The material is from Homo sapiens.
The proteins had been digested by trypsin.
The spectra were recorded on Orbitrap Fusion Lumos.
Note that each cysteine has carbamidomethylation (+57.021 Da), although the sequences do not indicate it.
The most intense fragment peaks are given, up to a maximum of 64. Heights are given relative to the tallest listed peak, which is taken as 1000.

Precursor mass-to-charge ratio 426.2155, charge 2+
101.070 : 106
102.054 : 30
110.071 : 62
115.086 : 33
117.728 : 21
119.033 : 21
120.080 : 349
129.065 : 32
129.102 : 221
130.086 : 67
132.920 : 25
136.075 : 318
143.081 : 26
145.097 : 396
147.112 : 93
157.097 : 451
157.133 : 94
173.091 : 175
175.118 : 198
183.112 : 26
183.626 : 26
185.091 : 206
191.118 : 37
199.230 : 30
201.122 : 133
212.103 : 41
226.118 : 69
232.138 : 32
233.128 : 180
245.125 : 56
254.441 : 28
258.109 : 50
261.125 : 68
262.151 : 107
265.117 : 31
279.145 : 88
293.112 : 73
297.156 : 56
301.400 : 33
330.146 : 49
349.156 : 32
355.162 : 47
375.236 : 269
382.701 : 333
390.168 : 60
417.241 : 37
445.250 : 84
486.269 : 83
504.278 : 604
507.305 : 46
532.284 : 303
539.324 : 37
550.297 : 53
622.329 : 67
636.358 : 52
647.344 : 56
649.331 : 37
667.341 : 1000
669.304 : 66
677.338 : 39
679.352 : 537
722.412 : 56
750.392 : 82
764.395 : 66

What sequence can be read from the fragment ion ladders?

The precursor at m/z 426.2155 with charge 2+ has a neutral mass of 850.416 Da.

y series read C-terminus first; origin at water plus a proton (19.018):
y1 175.118: +156.100 = R
y2 262.151: +87.033 = S
y3 375.236: +113.085 = L/I
y4 504.278: +129.042 = E
y5 667.341: +163.063 = Y
y6 764.395: +97.054 = P
The gap from the last y ion to the whole peptide (MH+) is 87.03, which corresponds to S

The spectrum matches SPYEISR, whose calculated mass is 850.418 Da. The mass differences alone cannot distinguish L from I.

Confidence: 0.99
Ion assignments:
| m/z | ion |
|---|---|
| 175.118 | y1 +R |
| 262.151 | y2 +S |
| 375.236 | y3 +I |
| 504.278 | y4 +E |
| 667.341 | y5 +Y |
| 764.395 | y6 +P |
| 382.701 | y6++ |
| 185.091 | b2 +SP |
| 245.125 | y2-NH3 |
| 486.269 | y4-H2O |
| 649.331 | y5-H2O |
| 330.146 | b3-H2O |
| 157.097 | a2 |
| 183.112 | int. IS-H2O |
| 201.122 | int. IS |
| 233.128 | int. PY-CO |
| 261.125 | int. PY |
| 265.117 | int. YE-CO |
| 293.112 | int. YE |
| 390.168 | int. PYE |
| 102.054 | Imm-E |
| 136.075 | Imm-Y |